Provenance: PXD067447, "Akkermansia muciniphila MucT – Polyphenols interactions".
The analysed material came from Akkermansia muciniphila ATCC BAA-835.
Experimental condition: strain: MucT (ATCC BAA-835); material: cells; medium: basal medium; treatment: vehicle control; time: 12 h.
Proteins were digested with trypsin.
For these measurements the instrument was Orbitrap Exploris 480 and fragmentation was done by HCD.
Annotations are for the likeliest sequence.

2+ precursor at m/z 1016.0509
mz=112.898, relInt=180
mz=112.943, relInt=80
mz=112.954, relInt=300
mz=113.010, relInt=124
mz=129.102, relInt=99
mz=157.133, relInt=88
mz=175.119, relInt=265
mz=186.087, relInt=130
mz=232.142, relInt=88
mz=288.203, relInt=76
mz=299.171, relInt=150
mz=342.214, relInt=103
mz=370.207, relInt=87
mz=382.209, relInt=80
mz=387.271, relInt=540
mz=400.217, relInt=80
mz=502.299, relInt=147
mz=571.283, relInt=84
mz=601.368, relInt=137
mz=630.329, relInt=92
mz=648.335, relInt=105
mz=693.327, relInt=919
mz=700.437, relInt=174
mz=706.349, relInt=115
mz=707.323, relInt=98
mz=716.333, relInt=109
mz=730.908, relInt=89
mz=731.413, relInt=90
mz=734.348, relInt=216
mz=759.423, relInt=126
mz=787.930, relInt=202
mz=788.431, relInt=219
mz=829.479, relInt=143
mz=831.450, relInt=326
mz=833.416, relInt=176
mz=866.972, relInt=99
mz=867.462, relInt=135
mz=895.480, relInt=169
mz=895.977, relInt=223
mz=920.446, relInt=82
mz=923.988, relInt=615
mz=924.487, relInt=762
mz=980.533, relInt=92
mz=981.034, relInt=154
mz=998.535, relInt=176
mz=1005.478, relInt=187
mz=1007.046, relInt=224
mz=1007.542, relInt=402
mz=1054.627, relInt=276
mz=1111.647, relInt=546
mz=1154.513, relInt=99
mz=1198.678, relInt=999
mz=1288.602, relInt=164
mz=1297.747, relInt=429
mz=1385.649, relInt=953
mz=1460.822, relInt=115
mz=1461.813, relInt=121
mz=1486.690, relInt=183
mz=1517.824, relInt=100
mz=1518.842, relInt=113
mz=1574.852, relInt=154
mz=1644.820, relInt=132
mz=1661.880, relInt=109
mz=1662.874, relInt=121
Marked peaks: 175.119: y1 +R; 288.203: y2 +L; 387.271: y3 +V; 502.299: y4 +D; 601.368: y5 +V; 700.437: y6 +V; 829.479: y7 +E; 1054.627: y9 +PK; 1111.647: y10 +G; 1198.678: y11 +S; 1297.747: y12 +V; 1460.822: y13 +Y; 730.908: y13++; 1517.824: y14 +G; 759.423: y14++; 1574.852: y15 +G; 787.930: y15++; 1661.880: y16 +S; 831.450: y16++; 866.972: y17++ +A; 895.480: y18++ +G; 923.988: y19++ +G; 980.533: y20++ +L; 299.171: b4; 370.207: b5 +A; 571.283: b8 +SGG; 734.348: b9 +Y; 833.416: b10 +V; 920.446: b11 +S; 1644.820: b18; 716.333: b9-H2O; 157.133: a2; 342.214: a5; 706.349: a9; 1007.046: prec-H2O++; 1007.542: prec-NH3++; 186.087: int. GGA; 731.413: y13++ iso1; 788.431: y15++ iso1; 895.977: y18++ iso1; 924.487: y19++ iso1; 981.034: y20++ iso1; 1461.813: y13 iso1; 1662.874: y16 iso1
Candidate peptides:
#1 ALGGASGGYVSGPKEVVDVLR, probability 0.99
Monoisotopic mass: 2030.0797 Da | Precursor error: +3.7 ppm | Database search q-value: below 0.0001 | Organism: Akkermansia muciniphila | Precursor neutral mass: 2030.087 Da | Stretches of unproven order: P13-K14